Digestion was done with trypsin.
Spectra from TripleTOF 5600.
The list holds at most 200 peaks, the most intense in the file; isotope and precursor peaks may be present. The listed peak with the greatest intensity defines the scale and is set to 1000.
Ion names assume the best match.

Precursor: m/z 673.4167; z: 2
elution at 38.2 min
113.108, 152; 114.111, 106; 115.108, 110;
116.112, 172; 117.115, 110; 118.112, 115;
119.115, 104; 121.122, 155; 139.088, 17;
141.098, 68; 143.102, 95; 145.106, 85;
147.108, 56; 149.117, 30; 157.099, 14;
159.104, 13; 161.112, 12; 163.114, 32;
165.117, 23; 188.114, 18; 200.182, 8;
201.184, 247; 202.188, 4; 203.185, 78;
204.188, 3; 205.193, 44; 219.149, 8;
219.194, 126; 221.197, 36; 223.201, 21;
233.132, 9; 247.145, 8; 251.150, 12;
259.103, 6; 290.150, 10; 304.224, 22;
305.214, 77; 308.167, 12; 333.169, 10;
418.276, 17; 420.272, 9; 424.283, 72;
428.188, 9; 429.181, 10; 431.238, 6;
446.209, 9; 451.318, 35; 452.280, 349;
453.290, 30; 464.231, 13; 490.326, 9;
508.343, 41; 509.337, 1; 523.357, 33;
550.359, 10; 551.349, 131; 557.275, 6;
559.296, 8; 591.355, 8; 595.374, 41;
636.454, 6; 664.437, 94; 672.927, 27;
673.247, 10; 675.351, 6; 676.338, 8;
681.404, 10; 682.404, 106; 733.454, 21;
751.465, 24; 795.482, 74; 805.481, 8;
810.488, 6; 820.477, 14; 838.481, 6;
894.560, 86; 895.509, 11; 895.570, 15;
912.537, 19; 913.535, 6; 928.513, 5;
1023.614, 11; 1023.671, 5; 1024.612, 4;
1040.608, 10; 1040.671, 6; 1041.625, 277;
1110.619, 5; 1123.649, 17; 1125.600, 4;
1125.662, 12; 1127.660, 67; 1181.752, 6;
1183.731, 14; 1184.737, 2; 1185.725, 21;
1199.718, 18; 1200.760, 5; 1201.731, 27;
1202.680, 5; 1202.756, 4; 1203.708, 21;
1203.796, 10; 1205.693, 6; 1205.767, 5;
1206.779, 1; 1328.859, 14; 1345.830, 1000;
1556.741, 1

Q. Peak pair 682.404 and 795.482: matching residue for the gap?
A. The separation is 113.078, consistent with leucine or isoleucine (L/I) at residue mass 113.084.

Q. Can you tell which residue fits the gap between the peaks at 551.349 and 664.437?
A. The difference is 113.088, which corresponds to leucine or isoleucine (L/I), residue mass 113.084.

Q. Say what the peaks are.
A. 451.318 is y1 +K[iTRAQ8plex]; 508.343 is y2 +G; 595.374 is y3 +S; 682.404 is y4 +S; 795.482 is y5 +L; 894.560 is y6 +V; 452.280 is b1 +[iTRAQ8plex]-F; 551.349 is b2 +V; 664.437 is b3 +L; 751.465 is b4 +S; 838.481 is b5 +S; 895.509 is b6 +G; 490.326 is y2-H2O; 733.454 is b4-H2O; 820.477 is b5-H2O; 424.283 is a1; 523.357 is a2; 1345.830 is parent; 305.214 is tag ion; 113.108 is tag reporter; 114.111 is tag reporter; 115.108 is tag reporter; 116.112 is tag reporter; 117.115 is tag reporter; 118.112 is tag reporter; 119.115 is tag reporter; 121.122 is tag reporter; 895.570 is y6 M+1

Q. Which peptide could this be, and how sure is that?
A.
#1 [iTRAQ8plex]-FVLSSGK[iTRAQ8plex] [99%]

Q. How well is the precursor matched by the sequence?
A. Expected m/z 673.4186; deviation -2.8 ppm.

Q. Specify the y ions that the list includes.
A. y1, y2, y3, y4, y5 and y6.

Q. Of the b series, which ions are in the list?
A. b1, b2, b3, b4, b5 and b6.

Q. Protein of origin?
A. Calreticulin (CALR, P27797), residues 49 to 55.